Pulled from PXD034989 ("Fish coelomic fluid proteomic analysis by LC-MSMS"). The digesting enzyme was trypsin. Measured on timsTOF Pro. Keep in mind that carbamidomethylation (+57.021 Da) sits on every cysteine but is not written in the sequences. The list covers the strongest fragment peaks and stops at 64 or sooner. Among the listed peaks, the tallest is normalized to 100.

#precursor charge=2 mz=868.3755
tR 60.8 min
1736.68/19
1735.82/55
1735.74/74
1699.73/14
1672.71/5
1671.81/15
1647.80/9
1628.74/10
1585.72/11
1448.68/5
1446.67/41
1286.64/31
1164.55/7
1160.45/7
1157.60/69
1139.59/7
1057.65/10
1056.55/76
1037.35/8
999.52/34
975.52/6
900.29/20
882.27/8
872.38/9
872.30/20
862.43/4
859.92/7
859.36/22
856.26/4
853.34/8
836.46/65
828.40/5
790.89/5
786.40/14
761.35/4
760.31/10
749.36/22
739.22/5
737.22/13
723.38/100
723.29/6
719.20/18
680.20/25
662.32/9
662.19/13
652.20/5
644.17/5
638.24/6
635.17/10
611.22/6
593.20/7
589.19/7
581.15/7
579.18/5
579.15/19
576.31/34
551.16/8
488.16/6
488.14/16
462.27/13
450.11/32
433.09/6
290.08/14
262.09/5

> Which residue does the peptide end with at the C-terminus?
R, arginine.

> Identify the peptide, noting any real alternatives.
{"CECETGYIFNSISR": "99%"}

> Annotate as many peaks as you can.
262.09: a2
290.08: b2
450.11: b3
462.27: y4
551.16: a4
576.31: y5
579.15: b4
662.19: b5-H2O
680.20: b5
723.38: y6
737.22: b6
836.46: y7
859.36: precursor-H2O(2+)
872.30: a7
882.27: b7-H2O
900.29: b7
999.52: y8
1056.55: y9
1139.59: y10-H2O
1157.60: y10
1160.45: b9
1286.64: y11
1446.67: y12
1735.74: precursor

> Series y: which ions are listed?
y4, y5, y6, y7, y8, y9, y10, y11 and y12.